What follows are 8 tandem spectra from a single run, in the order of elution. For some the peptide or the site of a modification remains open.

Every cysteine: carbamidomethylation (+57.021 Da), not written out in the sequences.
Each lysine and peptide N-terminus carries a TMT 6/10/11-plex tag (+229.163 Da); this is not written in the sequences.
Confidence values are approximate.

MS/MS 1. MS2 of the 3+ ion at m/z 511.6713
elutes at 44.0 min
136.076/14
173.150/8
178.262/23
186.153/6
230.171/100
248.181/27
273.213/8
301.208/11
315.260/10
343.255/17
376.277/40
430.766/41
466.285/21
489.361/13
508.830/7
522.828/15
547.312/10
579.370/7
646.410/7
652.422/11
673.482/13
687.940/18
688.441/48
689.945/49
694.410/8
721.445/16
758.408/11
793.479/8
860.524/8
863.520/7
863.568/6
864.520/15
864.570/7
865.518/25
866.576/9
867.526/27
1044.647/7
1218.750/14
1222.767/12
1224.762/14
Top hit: KASDALLK [99%]
Protein: B-cell receptor-associated protein (Bcap29, A0A9J7GY77)
Fragment ions:
136.076/14 (?)
173.150/8 (?)
178.262/23 (?)
186.153/6 (?)
230.171/100 (intact tag)
248.181/27 (?)
273.213/8 (?)
301.208/11 (?)
315.260/10 (?)
343.255/17 (?)
376.277/40 (y1)
430.766/41 (b4++)
466.285/21 (b5++)
489.361/13 (y2)
508.830/7 (?)
522.828/15 (b6++)
547.312/10 (?)
579.370/7 (b7++)
646.410/7 (?)
652.422/11 (?)
673.482/13 (y4)
687.940/18 (?)
688.441/48 (?)
689.945/49 (?)
694.410/8 (?)
721.445/16 (?)
758.408/11 (?)
793.479/8 (?)
860.524/8 (b4)
863.520/7 (?)
863.568/6 (?)
864.520/15 (?)
864.570/7 (?)
865.518/25 (?)
866.576/9 (?)
867.526/27 (?)
1044.647/7 (b6)
1218.750/14 (?)
1222.767/12 (?)
1224.762/14 (?)

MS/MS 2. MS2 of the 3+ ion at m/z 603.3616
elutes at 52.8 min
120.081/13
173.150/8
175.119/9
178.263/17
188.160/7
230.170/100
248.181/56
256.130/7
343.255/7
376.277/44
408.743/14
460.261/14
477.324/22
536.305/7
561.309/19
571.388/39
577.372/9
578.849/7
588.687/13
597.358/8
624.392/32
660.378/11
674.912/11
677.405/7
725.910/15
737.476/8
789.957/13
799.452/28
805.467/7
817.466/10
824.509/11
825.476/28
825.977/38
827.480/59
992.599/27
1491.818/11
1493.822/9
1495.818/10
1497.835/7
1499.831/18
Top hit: TETVRPASIFTK [99%]
Protein: Carnitine O-palmitoyltransferase 2, mitochondrial (Cpt2, G3GTN3)
Fragment ions:
120.081/13 (immonium F)
173.150/8 (?)
175.119/9 (?)
178.263/17 (?)
188.160/7 (?)
230.170/100 (intact tag)
248.181/56 (?)
256.130/7 (int(PAS))
343.255/7 (?)
376.277/44 (y1)
408.743/14 (b5++)
460.261/14 (b2)
477.324/22 (y2)
536.305/7 (b8++)
561.309/19 (b3)
571.388/39 (?)
577.372/9 (?)
578.849/7 (?)
588.687/13 (?)
597.358/8 (p-H2O+++)
624.392/32 (y3)
660.378/11 (b4)
674.912/11 (y10++)
677.405/7 (?)
725.910/15 (?)
737.476/8 (y4)
789.957/13 (?)
799.452/28 (b5-NH3)
805.467/7 (?)
817.466/10 (?)
824.509/11 (y5)
825.476/28 (?)
825.977/38 (?)
827.480/59 (?)
992.599/27 (y7)
1491.818/11 (?)
1493.822/9 (?)
1495.818/10 (?)
1497.835/7 (?)
1499.831/18 (?)

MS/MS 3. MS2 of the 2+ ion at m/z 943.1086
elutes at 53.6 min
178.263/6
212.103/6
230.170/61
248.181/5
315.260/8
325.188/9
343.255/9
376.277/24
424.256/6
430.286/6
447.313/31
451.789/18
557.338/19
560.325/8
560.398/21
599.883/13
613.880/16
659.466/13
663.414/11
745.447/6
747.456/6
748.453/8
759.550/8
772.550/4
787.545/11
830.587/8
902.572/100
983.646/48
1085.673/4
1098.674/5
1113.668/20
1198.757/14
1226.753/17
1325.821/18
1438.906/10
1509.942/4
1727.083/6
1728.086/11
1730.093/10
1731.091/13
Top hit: LSKDPNIVIAK [99%]
Fragment ions:
178.263/6 (?)
212.103/6 (int(PN))
230.170/61 (intact tag)
248.181/5 (?)
315.260/8 (a1)
325.188/9 (int(PNI))
343.255/9 (b1)
376.277/24 (y1)
424.256/6 (int(PNIV))
430.286/6 (b2)
447.313/31 (y2)
451.789/18 (?)
557.338/19 (b6++)
560.325/8 (int(SKD))
560.398/21 (y3)
599.883/13 (?)
613.880/16 (b7++)
659.466/13 (y4)
663.414/11 (b8++)
745.447/6 (?)
747.456/6 (?)
748.453/8 (?)
759.550/8 (a3)
772.550/4 (y5)
787.545/11 (b3)
830.587/8 (?)
902.572/100 (b4)
983.646/48 (y7)
1085.673/4 (a6)
1098.674/5 (y8)
1113.668/20 (b6)
1198.757/14 (a7)
1226.753/17 (b7)
1325.821/18 (b8)
1438.906/10 (b9)
1509.942/4 (b10)
1727.083/6 (?)
1728.086/11 (?)
1730.093/10 (?)
1731.091/13 (?)

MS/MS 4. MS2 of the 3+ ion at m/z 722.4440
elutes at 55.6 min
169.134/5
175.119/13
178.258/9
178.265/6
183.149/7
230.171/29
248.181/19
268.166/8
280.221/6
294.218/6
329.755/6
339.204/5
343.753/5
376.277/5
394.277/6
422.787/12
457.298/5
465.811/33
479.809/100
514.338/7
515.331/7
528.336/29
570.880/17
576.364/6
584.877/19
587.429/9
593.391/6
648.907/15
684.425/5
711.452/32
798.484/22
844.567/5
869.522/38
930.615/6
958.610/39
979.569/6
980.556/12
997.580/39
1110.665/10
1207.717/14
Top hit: KVTGNPLQASPVALGVR [99%]
Fragment ions:
169.134/5 (?)
175.119/13 (y1)
178.258/9 (?)
178.265/6 (?)
183.149/7 (?)
230.171/29 (intact tag)
248.181/19 (?)
268.166/8 (int(PVA))
280.221/6 (?)
294.218/6 (b1++)
329.755/6 (?)
339.204/5 (int(PLQ))
343.753/5 (b2++)
376.277/5 (?)
394.277/6 (b3++)
422.787/12 (b4++)
457.298/5 (?)
465.811/33 (?)
479.809/100 (b5++)
514.338/7 (?)
515.331/7 (y5)
528.336/29 (b6++)
570.880/17 (?)
576.364/6 (b7-NH3++)
584.877/19 (b7++)
587.429/9 (b1)
593.391/6 (?)
648.907/15 (b8++)
684.425/5 (b9++)
711.452/32 (y7)
798.484/22 (y8)
844.567/5 (b4)
869.522/38 (y9)
930.615/6 (a5)
958.610/39 (b5)
979.569/6 (y10-H2O)
980.556/12 (y10-NH3)
997.580/39 (y10)
1110.665/10 (y11)
1207.717/14 (y12)

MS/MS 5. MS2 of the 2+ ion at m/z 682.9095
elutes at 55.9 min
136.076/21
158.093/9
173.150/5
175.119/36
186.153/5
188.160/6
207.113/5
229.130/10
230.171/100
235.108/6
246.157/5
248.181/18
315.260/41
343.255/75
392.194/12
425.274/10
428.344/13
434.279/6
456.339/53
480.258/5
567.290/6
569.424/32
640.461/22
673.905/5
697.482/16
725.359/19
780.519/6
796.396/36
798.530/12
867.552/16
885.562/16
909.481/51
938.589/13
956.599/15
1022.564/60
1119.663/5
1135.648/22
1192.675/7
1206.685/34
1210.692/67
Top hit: LIIAGTSAYAR [99%]
Fragment ions:
136.076/21 (immonium Y)
158.093/9 (y1-NH3)
173.150/5 (?)
175.119/36 (y1)
186.153/5 (?)
188.160/6 (?)
207.113/5 (int(AY-CO))
229.130/10 (y2-NH3)
230.171/100 (intact tag)
235.108/6 (int(AY))
246.157/5 (y2)
248.181/18 (?)
315.260/41 (a1)
343.255/75 (b1)
392.194/12 (y3-NH3)
425.274/10 (?)
428.344/13 (a2)
434.279/6 (?)
456.339/53 (b2)
480.258/5 (y4)
567.290/6 (y5)
569.424/32 (b3)
640.461/22 (b4)
673.905/5 (p-H2O++)
697.482/16 (b5)
725.359/19 (y7)
780.519/6 (b6-H2O)
796.396/36 (y8)
798.530/12 (b6)
867.552/16 (b7-H2O)
885.562/16 (b7)
909.481/51 (y9)
938.589/13 (b8-H2O)
956.599/15 (b8)
1022.564/60 (y10)
1119.663/5 (b9)
1135.648/22 (?)
1192.675/7 (?)
1206.685/34 (?)
1210.692/67 (?)

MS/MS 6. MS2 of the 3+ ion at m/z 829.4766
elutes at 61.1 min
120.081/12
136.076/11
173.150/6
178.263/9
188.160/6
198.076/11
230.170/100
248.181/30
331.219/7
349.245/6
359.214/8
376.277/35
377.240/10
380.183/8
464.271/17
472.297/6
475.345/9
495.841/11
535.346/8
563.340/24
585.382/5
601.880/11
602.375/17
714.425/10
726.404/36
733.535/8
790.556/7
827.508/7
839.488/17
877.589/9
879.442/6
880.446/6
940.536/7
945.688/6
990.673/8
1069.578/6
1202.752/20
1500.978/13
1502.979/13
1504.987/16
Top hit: FSVYITESQPDLSGKK [99%]
Protein: Translation initiation factor eIF2B subunit alpha (Eif2b1, A0A8C2MXF7)
Fragment ions:
120.081/12 (immonium F)
136.076/11 (immonium Y)
173.150/6 (?)
178.263/9 (?)
188.160/6 (?)
198.076/11 (?)
230.170/100 (intact tag)
248.181/30 (?)
331.219/7 (?)
349.245/6 (a1)
359.214/8 (?)
376.277/35 (y1)
377.240/10 (b1)
380.183/8 (?)
464.271/17 (b2)
472.297/6 (?)
475.345/9 (?)
495.841/11 (y5++)
535.346/8 (a3)
563.340/24 (b3)
585.382/5 (?)
601.880/11 (y7++)
602.375/17 (?)
714.425/10 (?)
726.404/36 (b4)
733.535/8 (y2)
790.556/7 (y3)
827.508/7 (?)
839.488/17 (b5)
877.589/9 (y4)
879.442/6 (?)
880.446/6 (?)
940.536/7 (b6)
945.688/6 (?)
990.673/8 (y5)
1069.578/6 (b7)
1202.752/20 (y7)
1500.978/13 (?)
1502.979/13 (?)
1504.987/16 (?)

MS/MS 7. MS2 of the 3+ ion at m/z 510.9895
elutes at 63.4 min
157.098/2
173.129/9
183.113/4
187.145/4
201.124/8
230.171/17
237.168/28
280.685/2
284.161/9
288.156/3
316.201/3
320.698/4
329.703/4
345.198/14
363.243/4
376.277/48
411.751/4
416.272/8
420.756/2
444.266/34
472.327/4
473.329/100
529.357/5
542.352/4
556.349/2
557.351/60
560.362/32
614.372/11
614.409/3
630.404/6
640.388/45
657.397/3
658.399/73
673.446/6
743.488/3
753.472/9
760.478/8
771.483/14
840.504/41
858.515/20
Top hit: VLESLSSIPK [65%]; alternatively VLESSLISPK [5%]
Fragment ions under the best match:
157.098/2 (?)
173.129/9 (int(SL-CO))
183.113/4 (int(SL-H2O))
187.145/4 (?)
201.124/8 (int(SL))
230.171/17 (intact tag)
237.168/28 (y2++)
280.685/2 (?)
284.161/9 (?)
288.156/3 (int(SLS))
316.201/3 (?)
320.698/4 (?)
329.703/4 (?)
345.198/14 (?)
363.243/4 (?)
376.277/48 (y1)
411.751/4 (?)
416.272/8 (?)
420.756/2 (?)
444.266/34 (?)
472.327/4 (?)
473.329/100 (y2)
529.357/5 (?)
542.352/4 (?)
556.349/2 (?)
557.351/60 (?)
560.362/32 (?)
614.372/11 (?)
614.409/3 (?)
630.404/6 (a4)
640.388/45 (b4-H2O)
657.397/3 (?)
658.399/73 (b4)
673.446/6 (y4)
743.488/3 (a5)
753.472/9 (b5-H2O)
760.478/8 (y5)
771.483/14 (b5)
840.504/41 (b6-H2O)
858.515/20 (b6)

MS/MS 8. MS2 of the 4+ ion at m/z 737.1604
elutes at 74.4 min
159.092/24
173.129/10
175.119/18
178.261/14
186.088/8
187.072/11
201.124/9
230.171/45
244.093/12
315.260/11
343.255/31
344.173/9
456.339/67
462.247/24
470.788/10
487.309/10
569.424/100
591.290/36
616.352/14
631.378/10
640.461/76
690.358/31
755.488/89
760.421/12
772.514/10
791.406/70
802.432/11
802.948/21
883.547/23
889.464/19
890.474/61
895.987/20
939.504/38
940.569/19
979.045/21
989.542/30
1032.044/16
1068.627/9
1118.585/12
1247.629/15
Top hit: ILLADQGQSWKEEVVTVETWR [99%]
Fragment ions:
159.092/24 (immonium W)
173.129/10 (int(VT-CO))
175.119/18 (y1)
178.261/14 (?)
186.088/8 (int(QG))
187.072/11 (int(AD))
201.124/9 (int(VT))
230.171/45 (intact tag)
244.093/12 (int(DQ))
315.260/11 (a1)
343.255/31 (b1)
344.173/9 (y2-NH3)
456.339/67 (b2)
462.247/24 (y3)
470.788/10 (?)
487.309/10 (int(KE))
569.424/100 (b3)
591.290/36 (y4)
616.352/14 (int(KEE))
631.378/10 (int(SWK))
640.461/76 (b4)
690.358/31 (y5)
755.488/89 (b5)
760.421/12 (int(SWKE))
772.514/10 (?)
791.406/70 (y6)
802.432/11 (int(WKEE))
802.948/21 (y11++)
883.547/23 (b6)
889.464/19 (?)
890.474/61 (y7)
895.987/20 (y12++)
939.504/38 (y13++)
940.569/19 (b7)
979.045/21 (b13++)
989.542/30 (y8)
1032.044/16 (y15++)
1068.627/9 (b8)
1118.585/12 (y9)
1247.629/15 (y10)

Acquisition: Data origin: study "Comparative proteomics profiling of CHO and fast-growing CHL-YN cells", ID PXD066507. The sample was prepared from Cricetulus griseus. Recorded for this sample: tmt channels: CHO-K1-IgG cells, CHL-YN-IgG cells, lung tissue (triplicates); fraction: 24. Proteins were subjected to digestion with trypsin. Acquired on Orbitrap Fusion Lumos with HCD.